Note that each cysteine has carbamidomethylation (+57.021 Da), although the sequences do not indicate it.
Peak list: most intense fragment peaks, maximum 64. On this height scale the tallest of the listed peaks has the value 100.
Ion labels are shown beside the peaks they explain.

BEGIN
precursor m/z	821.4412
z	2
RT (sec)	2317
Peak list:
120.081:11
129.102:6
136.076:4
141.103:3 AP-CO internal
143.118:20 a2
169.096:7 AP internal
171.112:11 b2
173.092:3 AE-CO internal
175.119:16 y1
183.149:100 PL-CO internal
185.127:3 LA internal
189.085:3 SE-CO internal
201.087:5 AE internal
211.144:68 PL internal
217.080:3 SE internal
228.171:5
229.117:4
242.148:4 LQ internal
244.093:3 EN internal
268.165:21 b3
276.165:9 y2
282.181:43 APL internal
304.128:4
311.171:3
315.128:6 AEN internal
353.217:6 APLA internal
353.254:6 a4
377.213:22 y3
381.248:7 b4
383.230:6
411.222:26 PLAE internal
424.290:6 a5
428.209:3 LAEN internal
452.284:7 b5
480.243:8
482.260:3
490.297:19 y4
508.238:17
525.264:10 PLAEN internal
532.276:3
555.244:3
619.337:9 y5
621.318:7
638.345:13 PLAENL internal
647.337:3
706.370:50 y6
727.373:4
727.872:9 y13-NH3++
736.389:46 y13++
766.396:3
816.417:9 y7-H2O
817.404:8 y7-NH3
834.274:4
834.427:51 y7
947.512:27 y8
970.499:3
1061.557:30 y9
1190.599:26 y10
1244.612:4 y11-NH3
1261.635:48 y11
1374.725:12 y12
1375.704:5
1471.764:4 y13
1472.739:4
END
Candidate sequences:
1) VAPLAENLQSELTTR (0.99)
Share of listed intensity explained: 88%
Bonds covered: 13 of 14
Stretches of unproven order: V1-A2

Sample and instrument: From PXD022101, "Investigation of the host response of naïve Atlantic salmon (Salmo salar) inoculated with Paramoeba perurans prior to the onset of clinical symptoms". This sample is of Salmo salar origin. The proteins were cleaved with trypsin. Fragmentation was carried out by HCD, with Q Exactive as the instrument.